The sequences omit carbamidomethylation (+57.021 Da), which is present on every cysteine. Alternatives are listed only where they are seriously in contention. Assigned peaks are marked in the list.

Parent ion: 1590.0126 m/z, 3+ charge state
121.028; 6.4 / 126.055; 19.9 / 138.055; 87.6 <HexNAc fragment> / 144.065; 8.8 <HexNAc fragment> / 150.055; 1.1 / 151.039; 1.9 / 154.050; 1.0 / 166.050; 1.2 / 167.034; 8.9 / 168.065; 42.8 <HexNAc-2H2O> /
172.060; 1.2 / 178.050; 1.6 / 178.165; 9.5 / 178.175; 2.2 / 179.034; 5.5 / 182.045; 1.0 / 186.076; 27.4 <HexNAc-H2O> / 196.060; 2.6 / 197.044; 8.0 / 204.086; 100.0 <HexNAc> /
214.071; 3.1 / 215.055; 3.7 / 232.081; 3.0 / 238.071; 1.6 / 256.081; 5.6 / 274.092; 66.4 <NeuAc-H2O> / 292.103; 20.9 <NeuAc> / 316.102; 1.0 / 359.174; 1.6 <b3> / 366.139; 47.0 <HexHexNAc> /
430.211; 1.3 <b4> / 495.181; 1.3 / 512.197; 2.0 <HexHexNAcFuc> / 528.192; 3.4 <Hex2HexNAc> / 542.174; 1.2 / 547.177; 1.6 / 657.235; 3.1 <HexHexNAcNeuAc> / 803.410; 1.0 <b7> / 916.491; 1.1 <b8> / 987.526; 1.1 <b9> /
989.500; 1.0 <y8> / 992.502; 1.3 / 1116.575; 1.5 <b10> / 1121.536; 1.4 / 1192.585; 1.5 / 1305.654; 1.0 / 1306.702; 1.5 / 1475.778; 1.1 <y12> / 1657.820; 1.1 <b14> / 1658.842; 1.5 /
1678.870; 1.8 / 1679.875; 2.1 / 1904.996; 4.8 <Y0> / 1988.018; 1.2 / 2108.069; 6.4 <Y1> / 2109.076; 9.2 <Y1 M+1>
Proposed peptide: LMNAPLYLAEWQNITK, glycosylated (about 2862 Da of glycan, composition uncertain), taking the precursor as the M+1 isotope peak, 90%

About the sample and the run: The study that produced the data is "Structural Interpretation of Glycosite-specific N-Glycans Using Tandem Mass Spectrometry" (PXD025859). The sample: organism: Mus musculus; material: brain; treatment: untreated; extract: C18 desalting, MAX then HILIC glycopeptide enrichment. Digested with trypsin. The mass spectrometer used was Orbitrap Fusion Lumos, with HCD as the fragmentation method.